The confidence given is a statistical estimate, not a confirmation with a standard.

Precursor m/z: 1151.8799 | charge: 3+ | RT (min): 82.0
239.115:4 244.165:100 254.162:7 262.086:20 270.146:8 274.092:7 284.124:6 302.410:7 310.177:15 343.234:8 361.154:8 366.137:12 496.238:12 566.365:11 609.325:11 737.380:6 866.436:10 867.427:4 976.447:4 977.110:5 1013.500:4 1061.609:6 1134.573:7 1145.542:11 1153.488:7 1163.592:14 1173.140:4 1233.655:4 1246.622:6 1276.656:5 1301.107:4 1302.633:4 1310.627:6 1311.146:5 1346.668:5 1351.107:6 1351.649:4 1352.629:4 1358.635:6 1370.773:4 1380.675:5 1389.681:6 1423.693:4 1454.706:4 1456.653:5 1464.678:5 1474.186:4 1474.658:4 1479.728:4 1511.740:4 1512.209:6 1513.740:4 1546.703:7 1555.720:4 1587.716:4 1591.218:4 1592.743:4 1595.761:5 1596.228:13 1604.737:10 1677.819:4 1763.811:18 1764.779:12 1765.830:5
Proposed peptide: unidentified

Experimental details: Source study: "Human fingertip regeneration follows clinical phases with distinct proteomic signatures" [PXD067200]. Derived from Homo sapiens. Sample details: material: wound fluid; clinical group: fingertip amputation wound; treatment: silicone finger cap. The digest was prepared with trypsin. MS instrument: Q Exactive HF.